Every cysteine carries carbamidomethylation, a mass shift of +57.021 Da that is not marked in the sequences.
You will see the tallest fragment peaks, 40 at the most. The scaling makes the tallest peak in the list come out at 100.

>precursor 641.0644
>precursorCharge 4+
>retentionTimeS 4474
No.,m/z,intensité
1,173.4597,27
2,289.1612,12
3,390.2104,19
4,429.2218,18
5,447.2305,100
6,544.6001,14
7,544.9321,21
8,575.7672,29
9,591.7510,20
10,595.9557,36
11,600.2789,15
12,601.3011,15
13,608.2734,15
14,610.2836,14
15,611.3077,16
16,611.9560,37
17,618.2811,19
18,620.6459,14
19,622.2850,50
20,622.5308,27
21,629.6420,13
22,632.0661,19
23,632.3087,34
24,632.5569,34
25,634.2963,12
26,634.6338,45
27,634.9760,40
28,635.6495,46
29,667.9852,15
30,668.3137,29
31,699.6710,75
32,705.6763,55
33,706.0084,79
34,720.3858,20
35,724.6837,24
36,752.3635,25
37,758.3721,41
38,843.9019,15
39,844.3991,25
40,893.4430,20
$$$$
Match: RCITGDAPRTGLDSEGVDTIGTGGR [90%]
Mods: only the fixed ones; Molecular formula: C102H173N35O40S; Explained intensity: 42%; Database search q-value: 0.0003; From protein: ubiquitinyl hydrolase 1 (Usp35, M0QWN7); Precursor neutral mass: 2560.228 Da; Order taken from the database: R1-G16, G23-R25
Annotation:
y5: 447.23
b20^3 iso1: 706.01
b20^3: 705.68
b22^3: 758.37
b17^3: 595.96
b19^3 iso1: 668.31
b16^2 iso1: 844.40
b21^3: 724.68
b17^2: 893.44
y4: 390.21
y5-18: 429.22
b16^2: 843.90
b19^3: 667.99
b18^3: 634.30
y3: 289.16

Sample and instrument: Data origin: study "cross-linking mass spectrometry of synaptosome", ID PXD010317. Derived from Mus musculus. Recorded for this sample: run type: fraction series; strain: C57BL/6; material: hippocampus; extract: synaptosome fraction; treatment: DSSO cross-linking; fraction: SCX fraction 19. Proteolytic enzyme: trypsin. How were the spectra acquired? On LTQ Orbitrap Elite, using CID.